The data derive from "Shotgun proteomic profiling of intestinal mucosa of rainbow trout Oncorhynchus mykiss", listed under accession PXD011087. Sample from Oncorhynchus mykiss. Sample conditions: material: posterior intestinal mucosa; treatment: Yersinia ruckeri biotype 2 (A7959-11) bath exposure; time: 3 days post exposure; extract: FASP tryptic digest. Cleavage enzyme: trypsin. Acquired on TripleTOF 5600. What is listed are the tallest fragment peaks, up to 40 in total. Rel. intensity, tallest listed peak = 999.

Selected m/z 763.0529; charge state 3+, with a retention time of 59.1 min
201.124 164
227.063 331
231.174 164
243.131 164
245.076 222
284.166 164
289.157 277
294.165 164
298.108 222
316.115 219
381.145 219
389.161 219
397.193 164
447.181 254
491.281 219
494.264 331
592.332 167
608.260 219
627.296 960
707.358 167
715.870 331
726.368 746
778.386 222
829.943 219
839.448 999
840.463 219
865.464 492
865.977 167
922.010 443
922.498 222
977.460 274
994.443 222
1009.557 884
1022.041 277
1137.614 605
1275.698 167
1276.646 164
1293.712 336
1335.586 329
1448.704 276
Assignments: 289.157 y3, 627.296 y6, 726.368 y7, 839.448 y8, 1009.557 y10, 1137.614 y11, 1293.712 y13, 715.870 y14++, 829.943 y16++, 865.464 y17++, 922.010 y18++, 1022.041 y20++, 245.076 b2, 316.115 b3, 994.443 b9, 1448.704 b14, 1275.698 y13-H2O, 707.358 y14-NH3++, 227.063 b2-H2O, 298.108 b3-H2O
Candidate: EDAELAVEHGVQGIIVSNHGGR
Conf.: near certain
Calculated monoisotopic mass: 2286.1353 Da; Error: +0.7 ppm; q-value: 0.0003; Observed mass: 2286.137 Da; Order taken from the database: E1-D2, V7-E8, G10-V11, G13-I14, S17-H19, G20-R22